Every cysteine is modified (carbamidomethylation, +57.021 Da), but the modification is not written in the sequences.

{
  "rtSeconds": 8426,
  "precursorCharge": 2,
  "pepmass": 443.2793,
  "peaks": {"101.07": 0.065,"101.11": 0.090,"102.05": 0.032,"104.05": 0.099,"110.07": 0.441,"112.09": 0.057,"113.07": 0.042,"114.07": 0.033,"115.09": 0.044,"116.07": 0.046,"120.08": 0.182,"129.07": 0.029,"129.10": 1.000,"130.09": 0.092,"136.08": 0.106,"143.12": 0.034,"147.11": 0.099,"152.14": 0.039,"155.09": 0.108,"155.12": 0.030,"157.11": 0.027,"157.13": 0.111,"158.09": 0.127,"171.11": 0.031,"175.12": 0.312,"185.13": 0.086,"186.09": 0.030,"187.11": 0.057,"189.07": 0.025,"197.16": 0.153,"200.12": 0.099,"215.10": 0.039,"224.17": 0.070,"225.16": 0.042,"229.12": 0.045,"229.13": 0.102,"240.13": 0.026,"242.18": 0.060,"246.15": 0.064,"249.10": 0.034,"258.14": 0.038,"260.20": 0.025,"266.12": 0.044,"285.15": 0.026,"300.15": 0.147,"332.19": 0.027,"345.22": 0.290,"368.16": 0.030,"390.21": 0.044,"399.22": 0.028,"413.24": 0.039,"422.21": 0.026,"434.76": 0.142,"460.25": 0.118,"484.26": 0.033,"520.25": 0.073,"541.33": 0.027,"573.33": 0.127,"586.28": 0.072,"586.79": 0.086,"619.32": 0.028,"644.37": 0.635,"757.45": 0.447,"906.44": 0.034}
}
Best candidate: KLAIDVAR (0.99)
Modifications: none
Monoisotopic mass: 884.5444 Da
Share of listed intensity explained: 43%
Cleavages seen: 7 of 7
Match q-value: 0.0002
Protein: Purine nucleoside phosphorylase (bma-pnp-1, A0A0H5RZ85)
Position in protein: 187-194
Observed mass: 884.544 Da
Stretches of unproven order: none
Interpreted peaks:
m/z 101.11: a1
m/z 112.09: R-17 immonium
m/z 157.11: y1-18
m/z 158.09: y1-17
m/z 175.12: y1
m/z 224.17: b2-18
m/z 225.16: b2-17
m/z 229.13: y2-17
m/z 242.18: b2
m/z 246.15: y2
m/z 300.15: internal-AID
m/z 345.22: y3
m/z 399.22: internal-AIDV
m/z 413.24: internal-LAID
m/z 434.76: precursor-17^2+
m/z 460.25: y4
m/z 541.33: b5
m/z 573.33: y5
m/z 644.37: y6
m/z 757.45: y7

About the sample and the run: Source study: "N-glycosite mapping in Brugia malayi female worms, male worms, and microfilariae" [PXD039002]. Organism(s): Brugia malayi. Sample conditions: material: whole worms; time: adult male; treatment: PNGase F deglycosylation in 18O water; extract: total tryptic peptides (no enrichment). The digest was prepared with trypsin. Instrument of acquisition: Q Exactive.